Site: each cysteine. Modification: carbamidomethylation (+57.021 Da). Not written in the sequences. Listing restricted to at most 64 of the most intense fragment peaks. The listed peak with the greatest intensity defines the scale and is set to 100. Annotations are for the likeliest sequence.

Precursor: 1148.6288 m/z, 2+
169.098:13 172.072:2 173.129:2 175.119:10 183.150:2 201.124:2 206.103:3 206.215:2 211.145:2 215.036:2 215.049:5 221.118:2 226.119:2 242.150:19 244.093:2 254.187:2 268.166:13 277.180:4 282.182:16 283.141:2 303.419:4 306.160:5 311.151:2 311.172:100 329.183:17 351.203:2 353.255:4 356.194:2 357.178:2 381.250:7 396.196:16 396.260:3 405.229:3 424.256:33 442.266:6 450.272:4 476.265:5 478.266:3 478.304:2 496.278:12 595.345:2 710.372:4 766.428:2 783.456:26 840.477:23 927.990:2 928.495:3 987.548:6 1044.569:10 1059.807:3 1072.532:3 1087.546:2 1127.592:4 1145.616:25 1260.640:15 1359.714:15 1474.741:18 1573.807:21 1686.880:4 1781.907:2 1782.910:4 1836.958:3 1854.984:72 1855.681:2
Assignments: 175.119 (y1 +R) | 306.160 (y2 +M) | 405.229 (y3 +V) | 476.265 (y4 +A) | 783.456 (y7 +PPL) | 840.477 (y8 +G) | 987.548 (y9 +F) | 1044.569 (y10 +G) | 1145.616 (y11 +T) | 1260.640 (y12 +D) | 1359.714 (y13 +V) | 1474.741 (y14 +D) | 1573.807 (y15 +V) | 1686.880 (y16 +I) | 1854.984 (y18 +PA) | 927.990 (y18²⁺) | 242.150 (b2 +(+43.01)-VV) | 329.183 (b3 +S) | 442.266 (b4 +I) | 766.428 (y7-NH3) | 1836.958 (y18-H2O) | 311.172 (b3-H2O) | 424.256 (b4-H2O) | 169.098 (internal PA) | 173.129 (internal SI-CO) | 183.150 (internal IP-CO) | 201.124 (internal SI) | 211.145 (internal IP) | 282.182 (internal IPA) | 381.250 (internal PAIV) | 478.304 (internal PPLAV) | 496.278 (internal PAIVD) | 595.345 (internal PAIVDV) | 928.495 (y18²⁺+i)
Peptide: (+43.01)-VVSIPAIVDVDTGFGPPLAVMR 85%
Mods: carbamylation on the N-terminus; Precursor mass error: +5.8 ppm; Intensity explained: 82%; Backbone bonds with an ion: 17 of 21; Source protein: Methylisocitrate lyase (prpB, A0A0S4KU05); Residues: 78-99; Taxon: Candidatus Nitrospira; Neutral mass: 2295.243 Da

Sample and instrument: The material is from Candidatus Nitrospira inopinata. Proteins were proteolysed with trypsin. The measurements used Q Exactive HF as the mass spectrometer and HCD for fragmentation.